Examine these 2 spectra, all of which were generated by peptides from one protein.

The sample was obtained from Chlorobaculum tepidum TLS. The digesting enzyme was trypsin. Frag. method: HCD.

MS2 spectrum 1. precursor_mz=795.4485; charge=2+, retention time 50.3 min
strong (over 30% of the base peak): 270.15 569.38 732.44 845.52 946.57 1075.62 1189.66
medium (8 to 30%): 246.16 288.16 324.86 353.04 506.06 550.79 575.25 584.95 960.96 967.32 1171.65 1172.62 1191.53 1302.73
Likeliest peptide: SSLINETLYPLLAR
Assignment confidence: near certain, 99%
Peak labels: y2 (246.16); y5 (569.38); y6 (732.44); y7 (845.52); y8 (946.57); y9 (1075.62); y10 (1189.66); y11 (1302.73); b3 (288.16); y10-H2O (1171.65); y10-NH3 (1172.62); b3-H2O (270.15)

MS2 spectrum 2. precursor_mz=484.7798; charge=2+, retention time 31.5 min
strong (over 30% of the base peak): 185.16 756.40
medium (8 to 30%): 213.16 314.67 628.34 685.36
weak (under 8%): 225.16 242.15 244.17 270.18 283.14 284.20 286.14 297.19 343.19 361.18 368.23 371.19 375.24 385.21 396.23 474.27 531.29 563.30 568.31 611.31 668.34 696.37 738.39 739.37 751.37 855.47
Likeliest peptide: LVAGPGIGER
Assignment confidence: near certain, 99%
Peak labels: y3 (361.18); y4 (474.27); y5 (531.29); y6 (628.34); y6^2 (314.67); y7 (685.36); y7^2 (343.19); y8 (756.40); y9 (855.47); b2 (213.16); b3 (284.20); y6-NH3 (611.31); y7-NH3 (668.34); y8-H2O (738.39); y8-NH3 (739.37); a2 (185.16); internal-AGPG (283.14)

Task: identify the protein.
UvrABC system protein A (uvrA1, Q8KBU3).

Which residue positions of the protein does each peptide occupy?
LVAGPGIGER (209-218), SSLINETLYPLLAR (650-663).

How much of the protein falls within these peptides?
3% coverage, from 24 of 950 residues.